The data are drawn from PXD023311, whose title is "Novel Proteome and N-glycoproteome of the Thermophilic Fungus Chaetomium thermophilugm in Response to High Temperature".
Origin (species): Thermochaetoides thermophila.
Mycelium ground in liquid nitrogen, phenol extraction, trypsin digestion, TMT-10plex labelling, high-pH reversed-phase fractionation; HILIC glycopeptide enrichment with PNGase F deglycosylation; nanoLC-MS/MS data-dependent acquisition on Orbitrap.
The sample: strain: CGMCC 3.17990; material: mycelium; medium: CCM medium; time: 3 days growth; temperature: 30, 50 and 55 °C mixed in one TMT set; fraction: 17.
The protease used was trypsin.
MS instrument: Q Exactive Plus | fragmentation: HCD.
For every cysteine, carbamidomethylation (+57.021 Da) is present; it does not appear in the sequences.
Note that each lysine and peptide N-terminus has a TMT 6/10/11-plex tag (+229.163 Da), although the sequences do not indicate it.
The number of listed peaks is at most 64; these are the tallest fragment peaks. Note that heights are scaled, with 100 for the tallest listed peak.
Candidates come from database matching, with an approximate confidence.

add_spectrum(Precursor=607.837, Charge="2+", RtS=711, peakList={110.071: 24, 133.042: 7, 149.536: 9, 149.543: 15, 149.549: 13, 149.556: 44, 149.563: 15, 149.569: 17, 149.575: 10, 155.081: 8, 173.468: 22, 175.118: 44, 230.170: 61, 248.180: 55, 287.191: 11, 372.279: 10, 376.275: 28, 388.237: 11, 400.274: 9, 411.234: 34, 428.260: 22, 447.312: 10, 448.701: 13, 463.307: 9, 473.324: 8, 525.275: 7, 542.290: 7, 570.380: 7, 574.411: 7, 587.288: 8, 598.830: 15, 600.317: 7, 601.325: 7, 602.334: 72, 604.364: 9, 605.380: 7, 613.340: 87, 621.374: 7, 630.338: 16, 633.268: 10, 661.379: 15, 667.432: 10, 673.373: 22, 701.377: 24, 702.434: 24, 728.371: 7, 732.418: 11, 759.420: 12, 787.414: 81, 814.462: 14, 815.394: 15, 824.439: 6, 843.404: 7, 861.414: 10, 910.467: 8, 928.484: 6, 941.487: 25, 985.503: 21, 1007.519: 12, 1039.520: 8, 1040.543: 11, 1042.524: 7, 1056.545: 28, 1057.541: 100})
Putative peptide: GLSDANPGVR
Certainty: 99%
PTMs: only the fixed ones
Formula: C48[13C]4H88N15[15N]O17
Matched intensity: 43%
Bond coverage: 8 of 9
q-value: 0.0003
Annotation: 175.118 [y(1)], 230.170 [cleaved tag], 287.191 [b(1)], 372.279 [a(2)], 400.274 [b(2)], 411.234 [y(4)-NH3], 428.260 [y(4)], 525.275 [y(5)-NH3], 598.830 [precursor-H2O++], 602.334 [b(4)], 613.340 [y(6)], 673.373 [b(5)], 728.371 [y(7)], 759.420 [a(6)], 787.414 [b(6)], 815.394 [y(8)], 910.467 [y(9)-H2O], 928.484 [y(9)], 941.487 [b(8)]